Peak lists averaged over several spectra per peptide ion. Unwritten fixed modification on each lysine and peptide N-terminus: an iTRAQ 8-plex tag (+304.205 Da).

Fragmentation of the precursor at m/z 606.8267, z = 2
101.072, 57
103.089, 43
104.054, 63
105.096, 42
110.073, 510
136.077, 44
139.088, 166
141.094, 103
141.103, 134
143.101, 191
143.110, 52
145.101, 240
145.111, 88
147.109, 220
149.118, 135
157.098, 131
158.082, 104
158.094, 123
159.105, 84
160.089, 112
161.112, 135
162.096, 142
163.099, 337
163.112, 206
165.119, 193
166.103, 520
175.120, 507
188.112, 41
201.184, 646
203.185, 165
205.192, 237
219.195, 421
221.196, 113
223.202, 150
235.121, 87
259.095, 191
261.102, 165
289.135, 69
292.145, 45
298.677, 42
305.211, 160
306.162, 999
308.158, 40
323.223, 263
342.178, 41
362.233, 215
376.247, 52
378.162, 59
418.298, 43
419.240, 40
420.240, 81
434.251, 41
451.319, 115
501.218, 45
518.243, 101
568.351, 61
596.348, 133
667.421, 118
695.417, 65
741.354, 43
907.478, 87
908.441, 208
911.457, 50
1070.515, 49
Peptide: GPHVPN[+0.9840]MR
Probability: 99%
Could also be: none
Elemental formula: C45[13C]7H85N16[15N]O14S
Matched intensity: 31%
Cleavages seen: 5 of 7
From protein: Threonine--tRNA ligase (thrS, P0A8M3)
Position in protein: 184-191
Protein's organism: Escherichia coli
Order taken from the database: P2-H3, P5-N6
Annotated peaks:
175.120 y1
306.162 y2
518.243 y4
362.233 b1
596.348 b3
695.417 b4
158.094 y1-NH3
289.135 y2-NH3
501.218 y4-NH3
568.351 a3
667.421 a4
104.054 imm. M
110.073 imm. H
305.211 intact tag

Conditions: Organism: Escherichia coli. Note that fragmentation was by HCD.